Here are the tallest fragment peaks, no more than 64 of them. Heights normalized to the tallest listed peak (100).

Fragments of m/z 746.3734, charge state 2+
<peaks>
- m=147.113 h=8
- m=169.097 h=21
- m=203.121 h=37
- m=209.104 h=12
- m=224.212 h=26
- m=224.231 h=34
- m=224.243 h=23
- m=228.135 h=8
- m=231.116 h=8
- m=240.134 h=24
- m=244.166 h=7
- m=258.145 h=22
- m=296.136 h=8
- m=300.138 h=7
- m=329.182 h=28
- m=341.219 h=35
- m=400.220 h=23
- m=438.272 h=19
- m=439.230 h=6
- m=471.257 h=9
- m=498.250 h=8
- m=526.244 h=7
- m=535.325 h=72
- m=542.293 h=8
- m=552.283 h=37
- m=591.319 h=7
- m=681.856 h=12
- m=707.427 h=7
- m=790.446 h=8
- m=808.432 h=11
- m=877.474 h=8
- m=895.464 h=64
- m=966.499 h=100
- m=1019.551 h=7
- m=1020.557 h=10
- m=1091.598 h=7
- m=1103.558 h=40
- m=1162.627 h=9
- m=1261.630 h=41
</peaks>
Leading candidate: MVSAHASQQIYTR (confident)
PTMs: none
Elemental formula: C63H102N20O20S
Mass error: +1.5 ppm
Intensity explained: 52%
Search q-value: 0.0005
Observed mass: 1490.732 Da
Annotated peaks: 203.121 is a_2, 209.104 is internal AH, 231.116 is b_2, 240.134 is internal VSA-H2O, 258.145 is internal VSA, 296.136 is internal SAH, 300.138 is b_3-H2O, 439.230 is y_3, 498.250 is a_5, 526.244 is b_5, 552.283 is y_9²⁺, 808.432 is y_6, 895.464 is y_7, 966.499 is y_8, 1103.558 is y_9, 1261.630 is y_11

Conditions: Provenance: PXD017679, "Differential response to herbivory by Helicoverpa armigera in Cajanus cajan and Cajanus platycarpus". The specimen is from Cajanus cajan. Conditions of this sample: material: leaf. The protein sample was treated with trypsin for digestion. Instrument used: Q Exactive HF.